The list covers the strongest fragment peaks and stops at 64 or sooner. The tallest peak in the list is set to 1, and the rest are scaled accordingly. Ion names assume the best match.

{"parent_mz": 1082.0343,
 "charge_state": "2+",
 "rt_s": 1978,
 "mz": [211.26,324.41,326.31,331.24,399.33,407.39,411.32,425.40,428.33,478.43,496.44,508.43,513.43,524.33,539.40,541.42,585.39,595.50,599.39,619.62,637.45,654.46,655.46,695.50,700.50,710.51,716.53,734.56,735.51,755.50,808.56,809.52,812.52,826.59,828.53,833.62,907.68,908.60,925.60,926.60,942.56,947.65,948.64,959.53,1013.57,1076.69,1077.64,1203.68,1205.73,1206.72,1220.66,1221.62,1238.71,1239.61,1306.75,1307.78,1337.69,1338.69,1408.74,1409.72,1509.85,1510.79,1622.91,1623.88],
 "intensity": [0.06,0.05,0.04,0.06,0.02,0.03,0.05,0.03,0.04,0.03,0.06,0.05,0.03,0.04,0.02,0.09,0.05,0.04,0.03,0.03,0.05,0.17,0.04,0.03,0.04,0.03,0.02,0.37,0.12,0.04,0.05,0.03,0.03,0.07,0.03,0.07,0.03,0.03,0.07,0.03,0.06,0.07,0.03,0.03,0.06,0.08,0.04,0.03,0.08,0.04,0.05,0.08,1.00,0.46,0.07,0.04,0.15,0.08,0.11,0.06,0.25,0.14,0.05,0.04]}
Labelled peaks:
331.24  b3
411.32  b4-NH3
428.33  b4
513.43  a5
524.33  b5-NH3
541.42  b5
585.39  y5
637.45  b6-NH3
654.46  b6
655.46  b6 isotope
700.50  y6
755.50  b7
808.56  b8-H2O
826.59  b8
828.53  y7
907.68  b9-H2O
925.60  b9
926.60  b9 isotope
942.56  y8
1013.57  y9
1203.68  b12-H2O
1220.66  y11-H2O
1238.71  y11
1239.61  y11 isotope
1337.69  y12
1338.69  y12 isotope
1408.74  y13
1409.72  y13 isotope
1509.85  y14
1510.79  y14 isotope
1622.91  y15
1623.88  y15 isotope
Hits:
1) TNDPLITAVPQANQDSYTSK | 99%
Mods: none | Molecular formula: C92H147N25O35 | Mass error: +2.3 ppm | Matched intensity: 66% | Bonds covered: 12 of 19 | Measured neutral mass: 2162.054 Da | Residues whose order the peaks leave open: T1-D3, P10-Q11, S16-K20

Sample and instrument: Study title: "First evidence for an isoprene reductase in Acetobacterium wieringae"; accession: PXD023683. Sample details: organism: enrichment culture (Acetobacterium wieringae and Comamonas sp.); material: cells; medium: H2/bicarbonate minimal medium; treatment: isoprene; time: 10 days. Digested with trypsin. Instrument = Orbitrap Fusion Lumos; fragmentation = HCD. Low-resolution MS/MS; allow 0.5 m/z on fragment masses.